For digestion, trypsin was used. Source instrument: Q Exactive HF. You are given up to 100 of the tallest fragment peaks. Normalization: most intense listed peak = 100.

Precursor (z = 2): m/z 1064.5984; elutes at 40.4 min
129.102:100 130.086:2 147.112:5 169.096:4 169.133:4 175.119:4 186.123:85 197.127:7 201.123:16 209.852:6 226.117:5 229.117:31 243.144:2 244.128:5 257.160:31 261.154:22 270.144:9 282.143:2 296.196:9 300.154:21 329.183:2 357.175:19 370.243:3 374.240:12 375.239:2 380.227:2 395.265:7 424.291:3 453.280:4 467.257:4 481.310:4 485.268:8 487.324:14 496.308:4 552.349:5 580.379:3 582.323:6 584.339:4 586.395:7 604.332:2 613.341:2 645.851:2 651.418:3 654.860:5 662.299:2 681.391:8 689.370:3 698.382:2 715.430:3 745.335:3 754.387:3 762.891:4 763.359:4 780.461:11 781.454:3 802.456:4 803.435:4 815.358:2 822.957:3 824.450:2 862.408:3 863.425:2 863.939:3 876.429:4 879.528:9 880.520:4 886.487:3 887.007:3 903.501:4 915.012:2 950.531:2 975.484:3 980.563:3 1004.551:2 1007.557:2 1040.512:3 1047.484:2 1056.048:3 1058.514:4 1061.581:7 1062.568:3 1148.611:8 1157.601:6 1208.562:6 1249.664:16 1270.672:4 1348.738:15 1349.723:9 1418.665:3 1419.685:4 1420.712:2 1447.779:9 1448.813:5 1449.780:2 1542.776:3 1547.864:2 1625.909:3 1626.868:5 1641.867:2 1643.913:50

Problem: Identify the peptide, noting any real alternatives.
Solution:
* DLAGKPVVVTSGTTSEVLLNK (confidence 99%)

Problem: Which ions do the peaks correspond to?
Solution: [(129.102, "y1-H2O"), (130.086, "y1-NH3"), (147.112, "y1"), (169.133, "int. PV-CO"), (186.123, "int. GK"), (197.127, "int. PV"), (201.123, "a2"), (229.117, "b2"), (243.144, "y2-H2O"), (244.128, "y2-NH3"), (257.160, "int. AGK"), (261.154, "y2"), (282.143, "b3-H2O"), (296.196, "int. PVV"), (300.154, "b3"), (329.183, "a4"), (357.175, "b4"), (370.243, "int. LAGK"), (374.240, "y3"), (395.265, "int. PVVV"), (424.291, "int. KPVV"), (467.257, "b5-H2O"), (485.268, "b5"), (487.324, "y4"), (496.308, "int. PVVVT"), (582.323, "b6"), (586.395, "y5"), (604.332, "b13-H2O²⁺"), (613.341, "b13²⁺"), (654.860, "b14-H2O²⁺"), (681.391, "b7"), (698.382, "b15-H2O²⁺"), (715.430, "y6"), (762.891, "b16-H2O²⁺"), (780.461, "b8"), (802.456, "y7"), (879.528, "b9"), (886.487, "y8-NH3"), (903.501, "y8"), (915.012, "y18²⁺"), (950.531, "y19²⁺"), (980.563, "b10"), (1004.551, "y9"), (1061.581, "y10"), (1148.611, "y11"), (1249.664, "y12"), (1348.738, "y13"), (1447.779, "y14"), (1542.776, "b16"), (1625.909, "y16-H2O"), (1626.868, "y16-NH3"), (1641.867, "b17"), (1643.913, "y16")]

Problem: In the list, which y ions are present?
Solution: y1, y2, y3, y4, y5, y6, y7, y8, y9, y10, y11, y12, y13, y14, y16, y18 and y19.

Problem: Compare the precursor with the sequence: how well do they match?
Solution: Theory gives m/z 1064.5966; the error is then +1.7 ppm.

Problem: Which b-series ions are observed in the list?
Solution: b2, b3, b4, b5, b6, b7, b8, b9, b10, b13, b16 and b17.

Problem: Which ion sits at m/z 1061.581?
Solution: m/z 1061.581 is labelled y10, which refers to the last 10 residues (GTTSEVLLNK), charge 1+.